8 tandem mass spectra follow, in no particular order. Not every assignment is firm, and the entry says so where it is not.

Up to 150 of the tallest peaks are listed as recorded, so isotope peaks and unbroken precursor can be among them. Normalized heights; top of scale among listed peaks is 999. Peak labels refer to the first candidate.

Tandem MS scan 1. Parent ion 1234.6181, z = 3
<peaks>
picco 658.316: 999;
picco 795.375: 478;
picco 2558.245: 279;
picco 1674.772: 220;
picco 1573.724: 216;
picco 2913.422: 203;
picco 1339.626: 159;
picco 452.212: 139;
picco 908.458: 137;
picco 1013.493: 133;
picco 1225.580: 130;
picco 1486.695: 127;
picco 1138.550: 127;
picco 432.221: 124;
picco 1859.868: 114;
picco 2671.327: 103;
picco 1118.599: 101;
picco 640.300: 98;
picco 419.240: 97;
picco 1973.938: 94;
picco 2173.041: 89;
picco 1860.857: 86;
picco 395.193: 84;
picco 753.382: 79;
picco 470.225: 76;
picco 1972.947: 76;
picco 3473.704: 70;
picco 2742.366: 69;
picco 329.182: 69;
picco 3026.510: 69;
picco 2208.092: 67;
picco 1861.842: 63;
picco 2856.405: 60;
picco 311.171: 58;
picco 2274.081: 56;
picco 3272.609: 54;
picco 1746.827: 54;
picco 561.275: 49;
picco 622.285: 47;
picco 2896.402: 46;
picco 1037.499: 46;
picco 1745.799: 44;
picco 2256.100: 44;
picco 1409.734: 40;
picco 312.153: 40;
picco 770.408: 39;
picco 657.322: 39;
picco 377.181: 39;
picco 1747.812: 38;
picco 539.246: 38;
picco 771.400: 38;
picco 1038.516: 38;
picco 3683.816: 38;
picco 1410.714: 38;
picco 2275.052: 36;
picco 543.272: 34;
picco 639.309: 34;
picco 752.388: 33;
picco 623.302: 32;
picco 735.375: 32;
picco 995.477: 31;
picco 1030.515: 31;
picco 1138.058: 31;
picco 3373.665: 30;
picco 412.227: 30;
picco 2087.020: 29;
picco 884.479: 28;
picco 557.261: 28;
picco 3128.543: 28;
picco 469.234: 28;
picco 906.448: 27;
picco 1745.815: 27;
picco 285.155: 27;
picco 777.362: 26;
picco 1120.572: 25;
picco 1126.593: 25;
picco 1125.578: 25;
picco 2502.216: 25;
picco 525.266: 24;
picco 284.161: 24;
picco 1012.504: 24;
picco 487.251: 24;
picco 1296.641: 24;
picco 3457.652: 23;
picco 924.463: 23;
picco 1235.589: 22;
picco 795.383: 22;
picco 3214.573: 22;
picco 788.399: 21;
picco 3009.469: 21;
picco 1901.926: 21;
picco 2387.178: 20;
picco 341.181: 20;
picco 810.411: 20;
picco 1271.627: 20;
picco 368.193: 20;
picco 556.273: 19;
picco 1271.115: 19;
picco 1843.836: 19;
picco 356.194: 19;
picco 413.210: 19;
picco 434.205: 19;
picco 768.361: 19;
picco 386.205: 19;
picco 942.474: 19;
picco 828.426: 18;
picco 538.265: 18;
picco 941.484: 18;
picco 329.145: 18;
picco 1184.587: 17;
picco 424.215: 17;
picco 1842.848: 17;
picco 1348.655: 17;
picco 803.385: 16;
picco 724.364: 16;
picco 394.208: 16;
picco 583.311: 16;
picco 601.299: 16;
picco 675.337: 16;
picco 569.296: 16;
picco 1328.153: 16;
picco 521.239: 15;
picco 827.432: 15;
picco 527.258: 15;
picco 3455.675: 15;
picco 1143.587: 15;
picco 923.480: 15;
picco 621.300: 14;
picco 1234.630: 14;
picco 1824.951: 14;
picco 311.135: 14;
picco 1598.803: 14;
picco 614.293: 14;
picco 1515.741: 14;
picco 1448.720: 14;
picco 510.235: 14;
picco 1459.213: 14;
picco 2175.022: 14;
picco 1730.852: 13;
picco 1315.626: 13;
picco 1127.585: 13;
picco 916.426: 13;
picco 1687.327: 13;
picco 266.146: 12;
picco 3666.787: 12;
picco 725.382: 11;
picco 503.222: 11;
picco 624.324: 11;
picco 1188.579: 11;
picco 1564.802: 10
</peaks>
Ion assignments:
y(4)+	432.221
y(6)+	658.316
y(7)+	795.375
y(8)+	908.458
y(9)+	1037.499
y(10)+	1138.550
y(11)+	1225.580
y(12)+	1339.626
y(13)+	1486.695
y(14)+	1573.724
y(15)+	1674.772
y(16)+	1745.815
y(17)+	1859.868
y(18)+	1972.947
y(20)+	2173.041
y(21)+	2274.081
y(22)+	2387.178
y(24)+	2558.245
y(25)+	2671.327
y(26)+	2742.366
y(27)+	2856.405
y(28)+	2913.422
y(29)+	3026.510
y(31)+	3214.573
y(34)+	3473.704
b(3)+	329.182
b(5)+	487.251
b(7)+	675.337
b(11)+	1030.515
b(12)+	1143.587
b(34)+	3455.675
y(6)-H2O+	640.300
y(7)-H2O+	777.362
y(21)-H2O+	2256.100
y(24)-NH3++	1271.115
y(28)-NH3+	2896.402
y(28)-NH3++	1448.720
y(29)-NH3+	3009.469
b(3)-H2O+	311.171
b(3)-NH3+	312.153
b(5)-NH3+	470.225
b(6)-H2O+	556.273
b(6)-NH3+	557.261
b(7)-H2O+	657.322
b(8)-H2O+	770.408
b(9)-H2O+	827.432
b(11)-H2O+	1012.504
b(11)-NH3+	1013.493
b(12)-H2O+	1125.578
b(14)-H2O+	1296.641
b(15)-H2O+	1409.734
b(15)-NH3+	1410.714
b(17)-NH3+	1598.803
b(19)-NH3+	1824.951
int(LGN)	285.155
int(LGNA)	356.194
int(TLGN)	386.205
y(24)-NH3++ 13C	1271.627
y(16)+ 13C	1746.827
y(17)+ 13C	1860.857
y(18)+ 13C	1973.938
First choice: QVTTGSTLGNAIGNITSLLNATSFNSTEIHPEGEAR picked at isotope +1 (0.99)
Modifications: none
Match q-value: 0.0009
Stretches of unproven order: Q1-V2, T4-G5, S6-T7, G13-N14, S17-L18, P31-E32, G33-E34, A35-R36

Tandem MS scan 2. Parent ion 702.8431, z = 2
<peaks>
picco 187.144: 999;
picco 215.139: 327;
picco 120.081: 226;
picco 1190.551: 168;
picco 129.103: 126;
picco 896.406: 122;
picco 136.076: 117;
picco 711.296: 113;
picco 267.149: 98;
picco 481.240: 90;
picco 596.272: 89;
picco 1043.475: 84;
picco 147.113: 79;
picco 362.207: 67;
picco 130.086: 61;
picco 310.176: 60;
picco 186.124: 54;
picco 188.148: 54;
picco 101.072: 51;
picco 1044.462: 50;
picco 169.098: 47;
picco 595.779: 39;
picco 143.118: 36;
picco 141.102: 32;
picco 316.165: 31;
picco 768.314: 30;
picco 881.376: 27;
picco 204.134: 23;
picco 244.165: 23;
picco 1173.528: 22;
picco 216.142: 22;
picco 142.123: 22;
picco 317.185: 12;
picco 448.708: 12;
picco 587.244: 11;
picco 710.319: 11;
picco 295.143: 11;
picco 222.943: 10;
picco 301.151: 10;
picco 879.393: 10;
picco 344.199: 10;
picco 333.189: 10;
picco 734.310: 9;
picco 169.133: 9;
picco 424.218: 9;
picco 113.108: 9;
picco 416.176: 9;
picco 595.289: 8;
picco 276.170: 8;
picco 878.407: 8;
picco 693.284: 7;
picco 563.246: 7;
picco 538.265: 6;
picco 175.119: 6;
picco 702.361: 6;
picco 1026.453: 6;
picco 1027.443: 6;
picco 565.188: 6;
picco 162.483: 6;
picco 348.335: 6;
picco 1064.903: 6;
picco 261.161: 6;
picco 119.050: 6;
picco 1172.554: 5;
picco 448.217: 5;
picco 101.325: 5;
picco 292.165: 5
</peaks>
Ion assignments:
y(1)+	147.113
y(2)+	310.176
y(3)+	424.218
y(4)+	481.240
y(5)+	596.272
y(6)+	711.296
y(7)+	896.406
y(7)++	448.708
y(8)+	1043.475
y(9)+	1190.551
y(9)++	595.779
b(2)+	215.139
b(3)+	362.207
y(1)-H2O+	129.103
y(1)-NH3+	130.086
y(2)-H2O+	292.165
y(6)-H2O+	693.284
y(7)-H2O+	878.407
y(7)-NH3+	879.393
y(8)-NH3+	1026.453
y(9)-NH3+	1173.528
b(3)-H2O+	344.199
a(2)+	187.144
int(IF)	261.161
int(FF-CO)	267.149
int(FF)	295.143
int(K(+57.02)D)	301.151
int(FK(+57.02))	333.189
int(K(+57.02)DD)	416.176
int(FK(+57.02)D)	448.217
int(FK(+57.02)DD)	563.246
int(FFK(+57.02)D)	595.289
Imm-F	120.081
Imm-Y	136.076
a(2)+ 13C	188.148
b(2)+ 13C	216.142
First choice: TIFFK(+57.02)DDGNYK (0.65); alternatively TIFFKD(+57.02)DGNYK (0.10)
Positional isomers that this scan does not fully resolve.

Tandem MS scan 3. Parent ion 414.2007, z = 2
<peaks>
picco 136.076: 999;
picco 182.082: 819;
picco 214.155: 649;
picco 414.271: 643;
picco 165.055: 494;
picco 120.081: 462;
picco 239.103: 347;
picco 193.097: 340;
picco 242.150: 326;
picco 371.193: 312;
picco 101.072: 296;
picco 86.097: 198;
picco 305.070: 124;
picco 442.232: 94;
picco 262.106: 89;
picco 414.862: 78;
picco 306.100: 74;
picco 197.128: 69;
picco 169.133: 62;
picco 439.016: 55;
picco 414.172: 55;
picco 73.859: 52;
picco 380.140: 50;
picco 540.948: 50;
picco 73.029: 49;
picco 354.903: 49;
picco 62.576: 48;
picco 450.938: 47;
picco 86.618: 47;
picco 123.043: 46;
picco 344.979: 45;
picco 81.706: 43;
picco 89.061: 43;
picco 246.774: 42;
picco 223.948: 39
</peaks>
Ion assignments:
y(1)+	182.082
y(2)+	239.103
b(2)+	242.150
b(3)+	371.193
b(4)+	442.232
a(1)+	101.072
a(2)+	214.155
Imm-L/I	86.097
Imm-F	120.081
Imm-Y	136.076
First choice: (+57.02)-ALEAFGY (0.70)

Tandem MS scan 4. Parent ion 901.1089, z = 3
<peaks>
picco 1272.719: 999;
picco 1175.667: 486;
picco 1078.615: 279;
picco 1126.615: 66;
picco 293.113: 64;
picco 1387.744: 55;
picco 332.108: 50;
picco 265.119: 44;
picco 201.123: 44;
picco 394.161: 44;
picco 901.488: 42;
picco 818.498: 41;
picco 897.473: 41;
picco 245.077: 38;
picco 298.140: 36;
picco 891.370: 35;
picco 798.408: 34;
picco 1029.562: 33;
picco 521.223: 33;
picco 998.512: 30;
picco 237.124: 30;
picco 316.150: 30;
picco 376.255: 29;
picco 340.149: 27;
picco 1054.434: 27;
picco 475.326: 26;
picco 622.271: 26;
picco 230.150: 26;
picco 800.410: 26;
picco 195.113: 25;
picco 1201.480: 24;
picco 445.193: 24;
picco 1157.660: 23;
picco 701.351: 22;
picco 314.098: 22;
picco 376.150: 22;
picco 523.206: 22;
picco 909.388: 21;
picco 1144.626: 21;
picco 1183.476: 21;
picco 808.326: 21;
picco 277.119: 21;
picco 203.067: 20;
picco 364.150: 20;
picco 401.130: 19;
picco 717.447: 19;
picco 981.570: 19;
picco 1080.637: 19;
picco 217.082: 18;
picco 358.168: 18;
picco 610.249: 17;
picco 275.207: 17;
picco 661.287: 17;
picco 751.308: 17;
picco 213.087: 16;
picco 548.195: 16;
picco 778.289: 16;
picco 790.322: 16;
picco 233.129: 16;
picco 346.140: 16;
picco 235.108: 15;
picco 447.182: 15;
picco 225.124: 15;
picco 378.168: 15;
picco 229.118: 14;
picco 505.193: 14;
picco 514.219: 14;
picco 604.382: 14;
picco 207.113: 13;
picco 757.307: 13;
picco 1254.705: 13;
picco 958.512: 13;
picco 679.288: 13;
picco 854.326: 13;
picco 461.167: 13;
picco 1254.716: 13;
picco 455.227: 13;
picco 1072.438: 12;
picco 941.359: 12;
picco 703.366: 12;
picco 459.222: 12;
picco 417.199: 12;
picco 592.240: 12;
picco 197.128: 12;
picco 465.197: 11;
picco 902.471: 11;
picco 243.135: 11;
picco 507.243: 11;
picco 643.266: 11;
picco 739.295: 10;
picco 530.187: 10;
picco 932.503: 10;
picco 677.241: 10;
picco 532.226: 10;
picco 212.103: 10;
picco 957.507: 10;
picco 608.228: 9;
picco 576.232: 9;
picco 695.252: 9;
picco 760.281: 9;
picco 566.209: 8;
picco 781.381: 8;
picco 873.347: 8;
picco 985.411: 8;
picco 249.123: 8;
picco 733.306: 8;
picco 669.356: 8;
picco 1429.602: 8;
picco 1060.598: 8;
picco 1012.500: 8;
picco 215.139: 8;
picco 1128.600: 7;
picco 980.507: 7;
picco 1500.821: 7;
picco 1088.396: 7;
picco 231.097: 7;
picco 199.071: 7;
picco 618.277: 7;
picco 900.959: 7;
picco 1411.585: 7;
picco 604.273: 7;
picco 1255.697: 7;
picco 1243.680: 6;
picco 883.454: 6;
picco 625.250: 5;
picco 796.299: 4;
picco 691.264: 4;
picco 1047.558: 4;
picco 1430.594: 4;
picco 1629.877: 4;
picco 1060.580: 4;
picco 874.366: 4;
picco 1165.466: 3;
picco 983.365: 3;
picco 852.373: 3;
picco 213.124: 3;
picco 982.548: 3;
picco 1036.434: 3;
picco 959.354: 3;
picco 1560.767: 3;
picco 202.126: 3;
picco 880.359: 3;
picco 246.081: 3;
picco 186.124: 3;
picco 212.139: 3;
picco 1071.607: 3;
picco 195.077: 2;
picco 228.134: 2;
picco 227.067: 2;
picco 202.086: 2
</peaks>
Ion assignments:
y(2)+	275.207
y(3)+	376.255
y(4)+	475.326
y(6)+	717.447
y(7)+	818.498
y(8)+	981.570
y(9)+	1078.615
y(10)+	1175.667
y(11)+	1272.719
y(12)+	1387.744
y(13)+	1500.821
y(14)+	1629.877
b(2)+	201.123
b(3)+	316.150
b(4)+	445.193
b(5)+	532.226
b(6)+	679.288
b(7)+	808.326
b(8)+	909.388
b(9)+	1072.438
b(10)+	1201.480
b(12)+	1429.602
y(9)-H2O+	1060.598
y(10)-H2O+	1157.660
y(11)-H2O+	1254.705
b(3)-H2O+	298.140
b(5)-H2O+	514.219
b(6)-H2O+	661.287
b(7)-H2O+	790.322
b(8)-H2O+	891.370
b(9)-H2O+	1054.434
b(10)-H2O+	1183.476
b(12)-H2O+	1411.585
a(4)+	417.199
int(PP)	195.113
int(TL-H2O)	197.128
int(ES-H2O)	199.071
int(SD)	203.067
int(SF-CO)	207.113
int(TK-H2O)	212.139
int(DP)	213.087
int(TL)	215.139
int(ES)	217.082
int(EL-H2O)	225.124
int(DE-H2O)	227.067
int(LD)	229.118
int(TK)	230.150
int(ET)	231.097
int(SF)	235.108
int(TY-CO)	237.124
int(EL)	243.135
int(DE)	245.077
int(FE-CO)	249.123
int(TY)	265.119
int(FE)	277.119
int(YE)	293.113
int(SDE-H2O)	314.098
int(SDE)	332.108
int(ESF-H2O)	346.140
int(ESF)	364.150
int(ETY-H2O)	376.150
int(FET)	378.168
int(ETY)	394.161
int(PPPY)	455.227
int(PPYT)	459.222
int(SFET)	465.197
int(TYEL)	507.243
int(YELD)	521.223
int(ETYE)	523.206
int(PPPYTL)	669.356
int(PPYTLE)	701.351
int(PYTLEV)	703.366
b(2)+ 13C	202.126
int(DE) 13C	246.081
b(12)+ 13C	1430.594
First choice: LSDESFETYELDPPPYTLEVTKK (0.99)
Modifications: none
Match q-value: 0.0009
Peptide ends: one end was not made by the enzyme
Stretches of unproven order: L1-S2, L18-E19

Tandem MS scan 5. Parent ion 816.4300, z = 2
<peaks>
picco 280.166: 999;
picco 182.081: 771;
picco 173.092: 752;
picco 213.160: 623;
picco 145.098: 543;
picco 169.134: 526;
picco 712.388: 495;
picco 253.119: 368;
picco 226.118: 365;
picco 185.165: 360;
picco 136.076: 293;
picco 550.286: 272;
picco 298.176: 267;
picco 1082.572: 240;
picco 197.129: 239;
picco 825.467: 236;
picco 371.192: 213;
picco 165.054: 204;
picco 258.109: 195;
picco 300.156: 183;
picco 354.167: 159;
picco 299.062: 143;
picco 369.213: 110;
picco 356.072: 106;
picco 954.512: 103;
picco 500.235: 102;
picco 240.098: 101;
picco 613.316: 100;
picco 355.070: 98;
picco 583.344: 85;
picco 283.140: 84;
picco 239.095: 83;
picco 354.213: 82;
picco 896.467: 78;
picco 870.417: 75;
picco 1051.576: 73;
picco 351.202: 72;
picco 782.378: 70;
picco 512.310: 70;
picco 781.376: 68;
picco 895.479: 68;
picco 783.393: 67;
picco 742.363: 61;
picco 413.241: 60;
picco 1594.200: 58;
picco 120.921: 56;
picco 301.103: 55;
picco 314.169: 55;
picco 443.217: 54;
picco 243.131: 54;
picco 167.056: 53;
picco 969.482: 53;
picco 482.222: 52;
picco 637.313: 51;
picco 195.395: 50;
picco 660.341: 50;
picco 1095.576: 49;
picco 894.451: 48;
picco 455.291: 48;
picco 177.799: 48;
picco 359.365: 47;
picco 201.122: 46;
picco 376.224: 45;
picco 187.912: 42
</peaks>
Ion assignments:
y(1)+	182.081
y(2)+	253.119
y(3)+	354.167
y(5)+	550.286
b(2)+	213.160
b(5)+	512.310
b(6)+	583.344
b(7)+	712.388
b(8)+	825.467
b(9)+	954.512
b(10)+	1082.572
y(6)-H2O+	660.341
a(2)+	185.165
int(GEA-H2O)	240.098
int(GEA)	258.109
int(PVT-H2O)	280.166
int(PVT)	298.176
int(LGE)	300.156
int(AEI)	314.169
int(PVTA)	369.213
int(IEQ)	371.192
int(LLGE)	413.241
int(EAEI)	443.217
int(EIEQ)	500.235
Imm-Y	136.076
First choice: VLLGEAEIEQPVTAY (0.99)
Modifications: none
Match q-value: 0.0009
Peptide ends: one end was not made by the enzyme
Stretches of unproven order: V1-L2, L3-E5, P11-V12

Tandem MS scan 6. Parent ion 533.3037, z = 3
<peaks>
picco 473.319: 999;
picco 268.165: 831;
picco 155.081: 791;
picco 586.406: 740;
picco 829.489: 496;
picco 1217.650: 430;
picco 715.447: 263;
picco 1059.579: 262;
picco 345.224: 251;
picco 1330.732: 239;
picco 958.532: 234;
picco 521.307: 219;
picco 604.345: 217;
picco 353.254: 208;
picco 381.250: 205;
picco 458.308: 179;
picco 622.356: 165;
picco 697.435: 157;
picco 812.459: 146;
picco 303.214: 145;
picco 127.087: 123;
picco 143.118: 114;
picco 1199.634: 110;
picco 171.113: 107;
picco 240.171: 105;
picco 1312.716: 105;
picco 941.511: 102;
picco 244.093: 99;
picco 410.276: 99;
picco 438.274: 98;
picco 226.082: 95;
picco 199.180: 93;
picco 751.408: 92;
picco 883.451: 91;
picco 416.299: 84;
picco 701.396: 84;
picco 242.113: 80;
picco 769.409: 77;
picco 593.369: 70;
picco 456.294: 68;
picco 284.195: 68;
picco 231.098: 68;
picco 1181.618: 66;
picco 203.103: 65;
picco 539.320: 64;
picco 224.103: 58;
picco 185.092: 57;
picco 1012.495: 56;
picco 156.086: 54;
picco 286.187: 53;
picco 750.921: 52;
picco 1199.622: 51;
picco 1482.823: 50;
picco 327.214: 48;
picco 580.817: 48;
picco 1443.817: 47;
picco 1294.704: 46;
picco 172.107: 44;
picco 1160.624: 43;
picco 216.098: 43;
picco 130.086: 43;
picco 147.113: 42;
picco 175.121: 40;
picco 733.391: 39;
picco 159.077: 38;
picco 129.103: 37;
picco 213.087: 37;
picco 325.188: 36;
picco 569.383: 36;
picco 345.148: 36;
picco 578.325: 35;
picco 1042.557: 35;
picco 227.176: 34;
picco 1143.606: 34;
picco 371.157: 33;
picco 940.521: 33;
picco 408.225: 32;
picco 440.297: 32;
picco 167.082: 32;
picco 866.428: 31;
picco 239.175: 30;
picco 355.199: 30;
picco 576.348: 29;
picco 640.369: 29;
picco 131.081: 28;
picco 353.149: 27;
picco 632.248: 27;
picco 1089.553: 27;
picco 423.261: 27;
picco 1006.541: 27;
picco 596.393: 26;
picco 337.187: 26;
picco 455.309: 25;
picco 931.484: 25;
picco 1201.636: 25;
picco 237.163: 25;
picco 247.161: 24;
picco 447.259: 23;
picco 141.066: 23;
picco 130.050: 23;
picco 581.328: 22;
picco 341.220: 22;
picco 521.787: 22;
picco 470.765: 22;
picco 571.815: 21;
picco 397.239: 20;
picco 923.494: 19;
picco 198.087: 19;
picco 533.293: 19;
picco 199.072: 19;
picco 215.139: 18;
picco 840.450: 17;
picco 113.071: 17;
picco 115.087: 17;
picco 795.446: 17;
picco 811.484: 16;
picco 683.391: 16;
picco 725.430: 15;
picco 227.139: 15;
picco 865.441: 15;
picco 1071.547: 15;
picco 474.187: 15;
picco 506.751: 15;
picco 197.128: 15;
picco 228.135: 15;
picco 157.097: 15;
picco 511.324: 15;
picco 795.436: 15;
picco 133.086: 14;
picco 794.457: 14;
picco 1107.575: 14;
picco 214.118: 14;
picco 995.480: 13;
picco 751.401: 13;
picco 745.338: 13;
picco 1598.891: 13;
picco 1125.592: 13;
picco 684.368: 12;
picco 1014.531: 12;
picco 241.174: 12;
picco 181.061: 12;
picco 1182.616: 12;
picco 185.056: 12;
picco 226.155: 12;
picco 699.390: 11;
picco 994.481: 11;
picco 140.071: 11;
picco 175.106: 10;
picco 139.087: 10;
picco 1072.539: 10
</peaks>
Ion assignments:
y(1)+	147.113
y(2)+	303.214
y(3)+	416.299
y(4)+	473.319
y(4)++	237.163
y(5)+	586.406
y(6)+	715.447
y(7)+	829.489
y(8)+	958.532
y(9)+	1059.579
y(10)+	1160.624
y(10)++	580.817
y(11)+	1217.650
y(12)+	1330.732
y(13)+	1443.817
y(14)++	750.921
b(2)+	155.081
b(3)+	268.165
b(4)+	381.250
b(5)+	438.274
b(6)+	539.320
b(7)+	640.369
b(8)+	769.409
b(9)+	883.451
b(10)+	1012.495
y(1)-H2O+	129.103
y(1)-NH3+	130.086
y(2)-NH3+	286.187
y(4)-H2O+	455.309
y(4)-NH3+	456.294
y(5)-NH3+	569.383
y(6)-H2O+	697.435
y(7)-H2O+	811.484
y(7)-NH3+	812.459
y(8)-H2O+	940.521
y(8)-NH3+	941.511
y(8)-H2O++	470.765
y(9)-NH3+	1042.557
y(10)-NH3+	1143.606
y(10)-H2O++	571.815
y(11)-H2O+	1199.634
y(12)-H2O+	1312.716
y(14)-H2O+	1482.823
b(6)-H2O+	521.307
b(7)-H2O+	622.356
b(8)-H2O+	751.401
b(9)-H2O+	865.441
b(9)-NH3+	866.428
b(10)-H2O+	994.481
b(11)-H2O+	1107.575
a(2)+	127.087
a(3)+	240.171
a(4)+	353.254
a(5)+	410.276
a(6)+	511.324
int(GT-CO)	131.081
int(GT-H2O)	141.066
int(GL-CO)	143.118
int(GT)	159.077
int(GL)	171.113
int(TT-CO)	175.106
int(TT-H2O)	185.092
int(LL-CO)	199.180
int(TT)	203.103
int(TE-H2O)	213.087
int(EN-CO)	216.098
int(EN-H2O)	226.082
int(LL)	227.176
int(TE)	231.098
int(EN)	244.093
int(GLL)	284.195
int(GIR)	327.214
int(GLLG)	341.220
int(LGIR)	440.297
int(TENE)	474.187
b(2)+ 13C	156.086
a(3)+ 13C	241.174
b(10)-H2O+ 13C	995.480
First choice: PGLLGTTENELGIRK (0.99)
Modifications: none
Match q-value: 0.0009
Peptide ends: one end was not made by the enzyme
Stretches of unproven order: none

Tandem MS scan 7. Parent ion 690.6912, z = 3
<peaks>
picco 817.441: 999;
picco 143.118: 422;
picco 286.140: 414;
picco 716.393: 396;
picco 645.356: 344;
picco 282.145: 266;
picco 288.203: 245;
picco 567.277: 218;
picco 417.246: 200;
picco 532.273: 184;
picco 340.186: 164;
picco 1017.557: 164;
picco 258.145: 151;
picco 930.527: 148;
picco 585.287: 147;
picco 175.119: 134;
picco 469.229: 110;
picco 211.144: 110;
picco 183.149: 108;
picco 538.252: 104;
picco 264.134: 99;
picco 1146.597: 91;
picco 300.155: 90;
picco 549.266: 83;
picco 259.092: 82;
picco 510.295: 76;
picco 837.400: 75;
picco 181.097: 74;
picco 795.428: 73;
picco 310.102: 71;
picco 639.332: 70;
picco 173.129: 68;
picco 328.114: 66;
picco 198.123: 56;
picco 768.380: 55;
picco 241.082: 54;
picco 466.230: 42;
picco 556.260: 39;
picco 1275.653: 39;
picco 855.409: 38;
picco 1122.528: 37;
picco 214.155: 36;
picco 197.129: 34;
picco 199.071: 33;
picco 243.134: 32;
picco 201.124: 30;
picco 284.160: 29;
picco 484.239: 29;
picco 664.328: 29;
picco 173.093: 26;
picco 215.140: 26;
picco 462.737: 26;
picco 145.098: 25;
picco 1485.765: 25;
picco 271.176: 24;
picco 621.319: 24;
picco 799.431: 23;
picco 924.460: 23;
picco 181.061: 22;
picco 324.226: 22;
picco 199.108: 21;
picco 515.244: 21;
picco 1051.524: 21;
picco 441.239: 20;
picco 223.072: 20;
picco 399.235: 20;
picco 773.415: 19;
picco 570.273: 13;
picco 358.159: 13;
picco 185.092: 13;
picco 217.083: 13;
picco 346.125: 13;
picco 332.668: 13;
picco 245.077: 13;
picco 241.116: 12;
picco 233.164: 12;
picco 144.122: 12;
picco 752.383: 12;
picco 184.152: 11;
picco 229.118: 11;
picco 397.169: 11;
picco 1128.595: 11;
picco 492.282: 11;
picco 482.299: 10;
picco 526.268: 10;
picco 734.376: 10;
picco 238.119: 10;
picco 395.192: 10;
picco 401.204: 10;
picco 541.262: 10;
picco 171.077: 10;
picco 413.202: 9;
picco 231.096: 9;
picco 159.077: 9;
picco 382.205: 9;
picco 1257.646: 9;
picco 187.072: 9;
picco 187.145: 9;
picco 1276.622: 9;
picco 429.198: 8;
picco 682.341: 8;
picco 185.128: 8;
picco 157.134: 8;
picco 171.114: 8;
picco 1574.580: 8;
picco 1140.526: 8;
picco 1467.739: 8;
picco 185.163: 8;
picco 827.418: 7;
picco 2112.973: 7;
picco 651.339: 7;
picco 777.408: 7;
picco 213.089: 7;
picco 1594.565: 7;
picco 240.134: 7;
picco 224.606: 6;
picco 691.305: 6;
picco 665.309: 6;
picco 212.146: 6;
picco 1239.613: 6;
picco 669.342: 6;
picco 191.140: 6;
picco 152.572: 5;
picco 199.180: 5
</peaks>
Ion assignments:
y(1)+	175.119
y(2)+	288.203
y(3)+	417.246
y(4)+	532.273
y(5)+	645.356
y(6)+	716.393
y(7)+	817.441
y(8)+	930.527
y(9)+	1017.557
y(10)+	1146.597
y(11)+	1275.653
y(13)+	1485.765
b(1)+	171.114
b(2)+	286.140
b(4)+	484.239
b(5)+	585.287
b(6)+	682.341
b(7)+	795.428
b(8)+	924.460
y(2)-NH3+	271.176
y(3)-H2O+	399.235
y(4)-NH3+	515.244
y(7)-H2O+	799.431
y(10)-H2O+	1128.595
y(11)-H2O+	1257.646
b(4)-H2O+	466.230
b(5)-H2O+	567.277
b(6)-H2O+	664.328
b(7)-H2O+	777.408
b(10)-H2O+	1122.528
a(1)+	143.118
a(2)+	258.145
int(TA-CO)	145.098
int(AL-CO)	157.134
int(TA)	173.093
int(SI-CO)	173.129
int(PT-H2O)	181.097
int(PL-CO)	183.149
int(DP-CO)	185.092
int(AL)	185.128
int(IT-CO)	187.145
int(IT-H2O)	197.129
int(ES-H2O)	199.071
int(PT)	199.108
int(SI)	201.124
int(PL)	211.144
int(DP)	213.089
int(IT)	215.140
int(ES)	217.083
int(LD)	229.118
int(EE-CO)	231.096
int(EE-H2O)	241.082
int(LE)	243.134
int(DE)	245.077
int(EE)	259.092
int(PTT-H2O)	282.145
int(PTT)	300.155
int(EES-H2O)	328.114
int(PLE)	340.186
int(EES)	346.125
int(LDE)	358.159
int(TALD)	401.204
int(ALDE)	429.198
int(PLEE)	469.229
int(PTTPL)	510.295
int(PLEES)	556.260
int(PTTPLE)	639.332
int(PLEESI)	669.342
a(1)+ 13C	144.122
int(PL-CO) 13C	184.152
int(PL) 13C	212.146
First choice: (+57.02)-IDPTTPLEESITALDEIR (0.65)

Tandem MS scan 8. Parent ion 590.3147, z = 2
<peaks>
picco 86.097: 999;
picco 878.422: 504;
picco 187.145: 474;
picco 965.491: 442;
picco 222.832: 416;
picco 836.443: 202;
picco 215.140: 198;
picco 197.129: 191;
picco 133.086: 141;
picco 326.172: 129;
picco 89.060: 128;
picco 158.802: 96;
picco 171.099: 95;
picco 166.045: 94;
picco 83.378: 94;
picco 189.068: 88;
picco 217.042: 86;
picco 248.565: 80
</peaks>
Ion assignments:
y(9)+	836.443
y(10)+	965.491
b(2)+	215.140
b(9)+	878.422
b(2)-H2O+	197.129
b(3)-H2O+	326.172
a(2)+	187.145
Imm-L/I	86.097
First choice: ITEAGGVVELVA plus a sodium ion in place of a proton (+21.982 Da), site not determined (0.40)

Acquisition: The sample was obtained from Verticillium dahliae JR2. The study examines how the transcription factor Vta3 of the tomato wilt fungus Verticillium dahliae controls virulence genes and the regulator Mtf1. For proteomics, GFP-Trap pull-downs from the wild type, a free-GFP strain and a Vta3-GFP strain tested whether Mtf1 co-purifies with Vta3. Digestion: trypsin. Instrument for these spectra: Q Exactive HF. Fragments with a clear isotope pattern were recalculated as singly charged ions.